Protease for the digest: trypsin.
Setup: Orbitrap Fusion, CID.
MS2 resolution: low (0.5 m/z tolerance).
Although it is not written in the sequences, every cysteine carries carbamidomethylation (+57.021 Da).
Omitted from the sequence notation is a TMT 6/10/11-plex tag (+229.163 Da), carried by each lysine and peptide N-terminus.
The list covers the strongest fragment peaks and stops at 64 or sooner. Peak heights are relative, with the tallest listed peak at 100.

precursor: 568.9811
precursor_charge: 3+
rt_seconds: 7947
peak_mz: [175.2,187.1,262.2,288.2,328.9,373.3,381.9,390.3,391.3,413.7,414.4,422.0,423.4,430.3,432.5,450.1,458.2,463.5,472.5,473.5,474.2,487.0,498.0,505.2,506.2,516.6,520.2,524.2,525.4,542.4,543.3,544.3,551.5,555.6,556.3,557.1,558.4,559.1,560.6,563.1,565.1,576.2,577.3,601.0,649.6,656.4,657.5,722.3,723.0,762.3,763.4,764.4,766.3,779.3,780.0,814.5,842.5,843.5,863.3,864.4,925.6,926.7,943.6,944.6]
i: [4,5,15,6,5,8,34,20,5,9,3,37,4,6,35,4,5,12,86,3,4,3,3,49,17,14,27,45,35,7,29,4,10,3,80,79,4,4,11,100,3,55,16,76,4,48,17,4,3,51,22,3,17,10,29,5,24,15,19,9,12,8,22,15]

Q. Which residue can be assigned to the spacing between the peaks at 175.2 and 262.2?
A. gap=87.0; residue=serine (S); residue mass=87.0

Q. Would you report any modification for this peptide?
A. Negative.

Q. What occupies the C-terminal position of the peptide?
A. Arginine (R).

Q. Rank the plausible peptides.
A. TVIIWTWADQSR
Probability correct: 99%

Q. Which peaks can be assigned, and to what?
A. [(563.1, "p-H2O+++"), (472.5, "b6++"), (556.3, "b7-H2O++"), (601.0, "b8++"), (576.2, "y5"), (762.3, "y6"), (505.2, "y4"), (656.4, "b4"), (432.5, "y7++"), (381.9, "y6++"), (543.3, "b3"), (842.5, "b5"), (943.6, "b6"), (763.4, "y6 isotope"), (390.3, "y3"), (863.3, "y7"), (657.5, "b4 isotope"), (766.3, "b11++"), (506.2, "y4 isotope"), (577.3, "y5 isotope"), (262.2, "y2"), (944.6, "b6 isotope"), (843.5, "b5 isotope"), (925.6, "b6-H2O"), (463.5, "b6-H2O++"), (864.4, "y7 isotope"), (926.7, "b6-H2O isotope"), (430.3, "b2"), (814.5, "a5"), (391.3, "y3 isotope"), (559.1, "y5-NH3"), (175.2, "y1"), (544.3, "b3 isotope"), (722.3, "b10++")]

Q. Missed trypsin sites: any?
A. Zero.

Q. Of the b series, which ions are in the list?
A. b2, b3, b4, b5, b6, b8, b10 and b11.

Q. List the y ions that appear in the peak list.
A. y1, y2, y3, y4, y5, y6 and y7.

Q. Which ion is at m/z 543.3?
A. At m/z 543.3: b3, corresponding to the first 3 residues (TVI), charge 1+.